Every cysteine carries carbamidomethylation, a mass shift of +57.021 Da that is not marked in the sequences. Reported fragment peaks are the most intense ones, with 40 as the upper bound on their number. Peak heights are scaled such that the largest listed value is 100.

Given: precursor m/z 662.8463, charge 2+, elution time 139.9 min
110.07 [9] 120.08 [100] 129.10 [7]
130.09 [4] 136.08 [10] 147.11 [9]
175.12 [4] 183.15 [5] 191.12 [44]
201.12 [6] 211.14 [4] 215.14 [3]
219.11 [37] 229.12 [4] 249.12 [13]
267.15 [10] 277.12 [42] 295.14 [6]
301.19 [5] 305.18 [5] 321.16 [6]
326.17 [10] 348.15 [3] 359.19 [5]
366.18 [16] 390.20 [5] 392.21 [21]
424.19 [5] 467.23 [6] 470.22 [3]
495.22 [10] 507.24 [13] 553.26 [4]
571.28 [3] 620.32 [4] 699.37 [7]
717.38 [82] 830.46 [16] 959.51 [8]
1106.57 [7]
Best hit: AFFEIPLDSGTK (0.99)
Modified residues: none
Molecular formula: C62H93N13O19
Calculated mass: 1323.6711 Da
Share of listed intensity explained: 92%
Bond coverage: 9 of 11
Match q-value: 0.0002
Protein match: Heat shock 70 kDa protein 13 (stc-1, Q20752)
Location: 136-147
Taxon: Caenorhabditis elegans
Assigned peaks:
- imm F, 120.08
- y(1)-H2O, 129.10
- y(1)-NH3, 130.09
- y(1), 147.11
- int(IP-CO), 183.15
- a(2), 191.12
- int(LD-CO), 201.12
- int(IP), 211.14
- b(2), 219.11
- int(LD), 229.12
- int(FE-CO), 249.12
- int(FF-CO), 267.15
- int(FE), 277.12
- int(FF), 295.14
- y(3), 305.18
- int(PLD), 326.17
- y(7) 2+, 359.19
- b(3), 366.18
- int(FEI), 390.20
- y(4), 392.21
- int(FFE), 424.19
- a(4), 467.23
- int(PLDSG), 470.22
- b(4), 495.22
- y(5), 507.24
- int(PLDSGT), 571.28
- y(6), 620.32
- y(7)-H2O, 699.37
- y(7), 717.38
- y(8), 830.46
- y(9), 959.51
- y(10), 1106.57

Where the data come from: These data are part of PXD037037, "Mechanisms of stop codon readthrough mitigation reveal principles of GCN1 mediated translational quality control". Species in the dataset: Caenorhabditis elegans and Homo sapiens. Proteolysis was carried out with trypsin. Precursors were fragmented using HCD; instrument: Q Exactive HF.